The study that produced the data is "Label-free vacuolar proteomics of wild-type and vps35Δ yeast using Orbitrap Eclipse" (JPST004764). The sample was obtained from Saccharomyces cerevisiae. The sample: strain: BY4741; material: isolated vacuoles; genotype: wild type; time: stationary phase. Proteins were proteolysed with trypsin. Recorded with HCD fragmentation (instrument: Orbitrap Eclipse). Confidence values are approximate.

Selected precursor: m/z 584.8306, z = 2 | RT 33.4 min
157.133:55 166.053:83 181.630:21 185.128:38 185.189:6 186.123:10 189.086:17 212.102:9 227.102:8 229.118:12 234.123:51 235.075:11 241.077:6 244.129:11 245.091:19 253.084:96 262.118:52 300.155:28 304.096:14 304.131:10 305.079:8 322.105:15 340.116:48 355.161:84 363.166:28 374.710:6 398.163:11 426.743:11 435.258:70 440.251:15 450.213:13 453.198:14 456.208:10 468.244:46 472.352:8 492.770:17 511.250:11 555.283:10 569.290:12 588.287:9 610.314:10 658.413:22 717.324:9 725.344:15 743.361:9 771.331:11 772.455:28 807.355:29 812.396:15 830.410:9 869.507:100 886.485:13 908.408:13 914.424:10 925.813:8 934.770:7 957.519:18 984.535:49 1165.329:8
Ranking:
1. ALDPNGEIVIK | high, 99%
Modifications: none; Formula: C52H89N13O17; Theoretical neutral mass: 1167.6499 Da; Matched intensity: 33%; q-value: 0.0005; From protein: Serine/threonine-protein kinase VPS15 (VPS15, P22219); Protein positions: 44-54
Peak assignments: [(869.507, "y8"), (435.258, "y8^2+"), (157.133, "a2"), (984.535, "y9"), (185.128, "b2"), (300.155, "b3"), (772.455, "y7"), (658.413, "y6"), (492.770, "y9^2+"), (511.250, "b5"), (398.163, "int(PNGE)"), (426.743, "y8-NH3^2+"), (610.314, "int(PNGEIV)"), (472.352, "y4")]